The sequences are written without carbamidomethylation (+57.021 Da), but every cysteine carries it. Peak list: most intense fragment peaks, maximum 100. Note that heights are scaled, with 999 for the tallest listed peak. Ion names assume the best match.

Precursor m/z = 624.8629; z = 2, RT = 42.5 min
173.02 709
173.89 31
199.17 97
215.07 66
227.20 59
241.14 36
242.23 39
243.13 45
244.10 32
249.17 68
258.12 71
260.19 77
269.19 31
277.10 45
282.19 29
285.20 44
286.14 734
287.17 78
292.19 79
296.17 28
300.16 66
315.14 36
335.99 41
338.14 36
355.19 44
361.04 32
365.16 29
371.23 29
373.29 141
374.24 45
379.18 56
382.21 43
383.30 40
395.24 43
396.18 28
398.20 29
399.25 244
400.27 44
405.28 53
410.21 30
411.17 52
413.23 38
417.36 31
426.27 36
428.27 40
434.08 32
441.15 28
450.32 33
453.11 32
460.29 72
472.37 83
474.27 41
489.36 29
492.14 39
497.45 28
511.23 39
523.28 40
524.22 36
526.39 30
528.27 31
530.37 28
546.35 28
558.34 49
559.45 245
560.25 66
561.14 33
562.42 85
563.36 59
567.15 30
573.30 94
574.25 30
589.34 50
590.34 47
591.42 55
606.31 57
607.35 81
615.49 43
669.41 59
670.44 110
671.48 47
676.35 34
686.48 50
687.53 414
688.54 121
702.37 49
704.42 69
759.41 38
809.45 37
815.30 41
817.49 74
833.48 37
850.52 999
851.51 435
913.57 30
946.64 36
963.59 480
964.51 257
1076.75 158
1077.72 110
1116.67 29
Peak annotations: {"y2 +LK": 260.19, "y3 +L": 373.29, "y6 +SNI": 687.53, "y7 +Y": 850.52, "y8 +L": 963.59, "y9 +I": 1076.75, "b2 +DG": 173.02, "b3 +I": 286.14, "b4 +L": 399.25, "b5 +Y": 562.42, "y2-H2O": 242.23, "y2-NH3": 243.13, "y6-H2O": 669.41, "y6-NH3": 670.44, "y7-NH3": 833.48, "y10-NH3": 1116.67, "a3": 258.12, "a4": 371.23, "y3+i": 374.24, "b4+i": 400.27, "y6-NH3+i": 671.48, "y6+i": 688.54, "y7+i": 851.51, "y8+i": 964.51, "y9+i": 1077.72}
Putative IDs:
* DGILYSNILLK: 0.98
Mods: none; Chemical formula: C58H97N13O17; Error: -1.0 ppm; Cleavages seen: 6 of 10; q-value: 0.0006; Neutral mass: 1247.711 Da; Residues the ladder does not order: D1-G2, S6-I8, L10-K11

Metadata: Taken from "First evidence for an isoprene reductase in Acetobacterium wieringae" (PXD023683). Conditions of this sample: organism: enrichment culture (Acetobacterium wieringae and Comamonas sp.); material: cells; medium: H2/bicarbonate minimal medium; treatment: isoprene; time: 10 days. For digestion, trypsin was used. Measured on Orbitrap Fusion Lumos (HCD). The fragment scans are low resolution (about ±0.5 m/z).